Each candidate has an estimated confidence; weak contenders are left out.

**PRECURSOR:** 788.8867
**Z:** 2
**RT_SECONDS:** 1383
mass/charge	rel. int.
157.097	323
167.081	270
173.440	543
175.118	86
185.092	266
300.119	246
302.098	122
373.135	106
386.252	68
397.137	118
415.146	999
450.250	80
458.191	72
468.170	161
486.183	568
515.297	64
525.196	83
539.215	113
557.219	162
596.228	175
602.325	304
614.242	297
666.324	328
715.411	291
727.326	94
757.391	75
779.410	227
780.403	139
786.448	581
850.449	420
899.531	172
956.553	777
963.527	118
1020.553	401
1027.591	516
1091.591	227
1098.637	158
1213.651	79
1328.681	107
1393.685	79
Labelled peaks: [(175.118, "y1"), (450.250, "y3"), (666.324, "y5"), (779.410, "y6"), (850.449, "y7"), (963.527, "y8"), (1020.553, "y9"), (1091.591, "y10"), (185.092, "b2"), (300.119, "b3"), (415.146, "b4"), (486.183, "b5"), (557.219, "b6"), (614.242, "b7"), (727.326, "b8"), (386.252, "y3-CH4SO"), (515.297, "y4-CH4SO"), (602.325, "y5-CH4SO"), (715.411, "y6-CH4SO"), (786.448, "y7-CH4SO"), (899.531, "y8-CH4SO"), (956.553, "y9-CH4SO"), (1027.591, "y10-CH4SO"), (1213.651, "y12-CH4SO"), (1328.681, "y13-CH4SO"), (167.081, "b2-H2O"), (397.137, "b4-H2O"), (468.170, "b5-H2O"), (539.215, "b6-H2O"), (596.228, "b7-H2O"), (157.097, "a2"), (458.191, "a5"), (302.098, "internal ADD"), (373.135, "internal ADDA")]
Top hit: (ac)-AADDAAGLAISEKM(ox)R
Confidence: 0.85
Molecular formula: C64H109N19O25S
Calculated monoisotopic mass: 1575.7563 Da
Protein: Flagellin (fliC, Q18CX7)
Protein positions: 39-53
Taxon: Clostridioides difficile
Observed mass: 1575.759 Da
Residues the ladder does not order: A1-A2, S11-E12, K13-M14

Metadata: Organism: Clostridioides difficile 630. Sample conditions: strain: 630; material: cell lysate; extract: RNA-bait pull-down eluate (streptavidin beads). Digestion: trypsin. Fragmentation: HCD; instrument: Orbitrap Fusion.